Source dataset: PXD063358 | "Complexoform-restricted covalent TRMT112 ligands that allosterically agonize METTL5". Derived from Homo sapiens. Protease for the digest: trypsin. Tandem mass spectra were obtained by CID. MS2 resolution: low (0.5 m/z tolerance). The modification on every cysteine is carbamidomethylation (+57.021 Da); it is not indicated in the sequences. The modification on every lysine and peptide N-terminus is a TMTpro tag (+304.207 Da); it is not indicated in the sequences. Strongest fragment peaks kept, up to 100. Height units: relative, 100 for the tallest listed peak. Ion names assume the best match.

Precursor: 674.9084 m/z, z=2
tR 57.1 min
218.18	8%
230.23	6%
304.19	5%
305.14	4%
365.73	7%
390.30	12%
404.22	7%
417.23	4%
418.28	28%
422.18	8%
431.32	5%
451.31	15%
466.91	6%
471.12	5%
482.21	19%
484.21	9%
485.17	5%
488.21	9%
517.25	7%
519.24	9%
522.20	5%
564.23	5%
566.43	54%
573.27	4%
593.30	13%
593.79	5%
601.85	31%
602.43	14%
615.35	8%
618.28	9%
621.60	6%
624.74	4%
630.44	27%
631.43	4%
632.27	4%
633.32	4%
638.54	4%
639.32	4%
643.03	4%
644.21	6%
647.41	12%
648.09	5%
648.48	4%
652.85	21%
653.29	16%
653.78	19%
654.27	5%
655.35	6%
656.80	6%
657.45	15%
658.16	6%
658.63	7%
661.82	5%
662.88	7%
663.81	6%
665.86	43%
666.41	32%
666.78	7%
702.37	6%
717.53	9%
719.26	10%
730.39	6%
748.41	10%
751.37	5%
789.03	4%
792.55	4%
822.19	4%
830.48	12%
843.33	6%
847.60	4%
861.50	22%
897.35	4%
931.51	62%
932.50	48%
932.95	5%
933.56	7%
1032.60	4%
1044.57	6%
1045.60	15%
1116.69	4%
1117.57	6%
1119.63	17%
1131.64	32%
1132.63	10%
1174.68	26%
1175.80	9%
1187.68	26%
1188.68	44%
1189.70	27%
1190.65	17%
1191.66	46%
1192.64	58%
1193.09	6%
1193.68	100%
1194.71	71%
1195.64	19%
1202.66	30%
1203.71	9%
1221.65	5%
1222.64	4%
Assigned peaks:
y2	304.19
a1	390.30
y3	417.23
b1	418.28
y4	488.21
b2	519.24
b3-17	630.44
b3-17 13C	631.43
b3	647.41
p-18^2	665.86
y6	702.37
b4-18	730.39
b4	748.41
y7	830.48
b5	861.50
y8	931.51
b7	1045.60
b8	1174.68
b8 13C	1175.80
Peptide call: LTQTLAIER
Chance of being right: 99%
Mods: only the fixed ones | Theoretical neutral mass: 1347.8047 Da | Precursor mass error: -1.8 ppm | Explained intensity: 22% | Bond coverage: 8 of 8 | Protein: Septin-1 (SEPTIN1, Q8WYJ6) | Measured neutral mass: 1347.802 Da | Order not fixed by the main ion series: none